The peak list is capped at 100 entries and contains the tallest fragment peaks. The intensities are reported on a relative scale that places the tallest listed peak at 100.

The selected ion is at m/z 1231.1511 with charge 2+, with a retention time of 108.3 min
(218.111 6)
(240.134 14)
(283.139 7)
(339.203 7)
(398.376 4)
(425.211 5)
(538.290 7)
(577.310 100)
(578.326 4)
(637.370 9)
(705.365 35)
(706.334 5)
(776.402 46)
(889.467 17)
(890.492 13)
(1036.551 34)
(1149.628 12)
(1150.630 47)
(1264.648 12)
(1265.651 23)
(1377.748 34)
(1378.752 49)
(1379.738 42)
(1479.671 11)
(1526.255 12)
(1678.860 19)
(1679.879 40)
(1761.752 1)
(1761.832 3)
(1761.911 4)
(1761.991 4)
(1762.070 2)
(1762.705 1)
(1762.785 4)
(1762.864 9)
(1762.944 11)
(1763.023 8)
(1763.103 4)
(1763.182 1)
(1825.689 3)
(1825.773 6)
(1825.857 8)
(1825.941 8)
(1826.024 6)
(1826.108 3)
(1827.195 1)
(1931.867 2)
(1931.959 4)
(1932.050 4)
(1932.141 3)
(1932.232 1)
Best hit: IANPAAVM(ox)SNVLDIFLAQPFGTR
Assignment confidence: good
Competing matches: none close
Mods: oxidation on M8
Chemical formula: C111H177N29O32S
Theoretical neutral mass: 2460.2835 Da
Error: +1.7 ppm
Share of listed intensity explained: 51%
Bonds covered: 9 of 22
Source protein: PX domain-containing protein (SMACR_01604, A0A8S9A2C1)
Order not fixed by the main ion series: I1-A6, M8-V11, F15-L16, P19-R23
Peak identities: y5 577.310 | y12 isotope 1378.752 | y7 776.402 | y6 705.365 | y12 1377.748 | y9 1036.551 | int(PAA) 240.134 | y10 1149.628 | y11 1264.648 | b7 637.370 | b6 538.290 | int(ANP) 283.139 | int(PAAV) 339.203

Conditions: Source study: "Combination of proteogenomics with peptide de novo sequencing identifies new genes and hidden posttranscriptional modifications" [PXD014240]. The origin of the sample is Sordaria macrospora. The peptides come from proteins digested with trypsin.